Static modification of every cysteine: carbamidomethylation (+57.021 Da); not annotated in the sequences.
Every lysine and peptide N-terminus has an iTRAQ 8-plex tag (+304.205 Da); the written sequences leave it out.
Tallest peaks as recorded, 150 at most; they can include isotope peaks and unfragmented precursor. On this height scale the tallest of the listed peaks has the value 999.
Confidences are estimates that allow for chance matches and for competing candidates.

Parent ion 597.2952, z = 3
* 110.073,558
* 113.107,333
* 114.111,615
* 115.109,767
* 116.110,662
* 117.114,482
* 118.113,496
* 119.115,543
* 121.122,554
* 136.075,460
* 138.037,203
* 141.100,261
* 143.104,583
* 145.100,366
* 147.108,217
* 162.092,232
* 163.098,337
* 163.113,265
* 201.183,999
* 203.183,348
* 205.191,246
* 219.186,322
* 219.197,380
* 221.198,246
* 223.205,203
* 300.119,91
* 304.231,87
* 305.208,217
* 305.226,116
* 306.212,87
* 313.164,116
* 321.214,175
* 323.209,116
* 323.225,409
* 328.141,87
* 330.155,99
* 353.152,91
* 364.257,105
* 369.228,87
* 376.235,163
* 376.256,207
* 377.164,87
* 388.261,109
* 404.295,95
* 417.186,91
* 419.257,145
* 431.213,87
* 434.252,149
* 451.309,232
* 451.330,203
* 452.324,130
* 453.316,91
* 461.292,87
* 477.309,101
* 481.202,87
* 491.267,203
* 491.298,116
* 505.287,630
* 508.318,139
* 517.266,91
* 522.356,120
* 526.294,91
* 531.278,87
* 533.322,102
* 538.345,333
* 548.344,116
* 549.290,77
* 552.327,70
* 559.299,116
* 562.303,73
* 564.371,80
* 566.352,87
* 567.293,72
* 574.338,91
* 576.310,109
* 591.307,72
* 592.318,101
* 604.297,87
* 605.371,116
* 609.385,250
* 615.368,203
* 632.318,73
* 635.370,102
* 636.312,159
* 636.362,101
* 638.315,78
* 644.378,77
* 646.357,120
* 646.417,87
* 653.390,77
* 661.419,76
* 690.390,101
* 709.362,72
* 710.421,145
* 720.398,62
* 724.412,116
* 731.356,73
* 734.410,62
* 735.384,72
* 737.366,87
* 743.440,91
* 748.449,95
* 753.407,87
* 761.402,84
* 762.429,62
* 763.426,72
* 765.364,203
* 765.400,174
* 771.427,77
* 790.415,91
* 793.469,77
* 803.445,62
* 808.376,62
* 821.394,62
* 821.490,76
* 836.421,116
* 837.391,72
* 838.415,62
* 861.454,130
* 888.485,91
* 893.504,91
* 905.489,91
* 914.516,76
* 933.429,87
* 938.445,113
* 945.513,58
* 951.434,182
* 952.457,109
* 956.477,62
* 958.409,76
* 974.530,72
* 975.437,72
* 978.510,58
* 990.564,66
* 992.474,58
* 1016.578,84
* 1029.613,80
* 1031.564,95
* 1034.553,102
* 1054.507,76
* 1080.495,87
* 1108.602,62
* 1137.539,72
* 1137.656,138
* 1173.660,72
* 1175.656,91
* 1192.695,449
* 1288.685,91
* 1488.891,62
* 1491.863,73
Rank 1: AEMEADETASK
Conf.: 90%
Alternatives: none
Mods: only the fixed ones
Elemental formula: C60[13C]14H124N18[15N]2O28S
Calculated mass: 1788.9025 Da
Share of listed intensity explained: 29%
Backbone bonds with an ion: 9 of 10
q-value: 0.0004
Source protein: SAP domain-containing protein (Ahy_A10g050154, A0A445B8P8)
Location: 50-60
Measured neutral mass: 1788.864 Da
Order taken from the database: M3-E4
Ions assigned:
451.309 → y1
538.345 → y2
609.385 → y3
710.421 → y4
376.256 → b1
505.287 → b2
765.364 → b4
836.421 → b5
951.434 → b6
1080.495 → b7
1137.539 → y8-NH3
933.429 → b6-H2O
591.307 → prec-H2O³⁺
113.107 → reporter
114.111 → reporter
115.109 → reporter
116.110 → reporter
117.114 → reporter
118.113 → reporter
119.115 → reporter
121.122 → reporter

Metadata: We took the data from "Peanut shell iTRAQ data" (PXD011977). Species: Arachis hypogaea. Enzymatic digestion was performed using trypsin. MS used: TripleTOF 5600.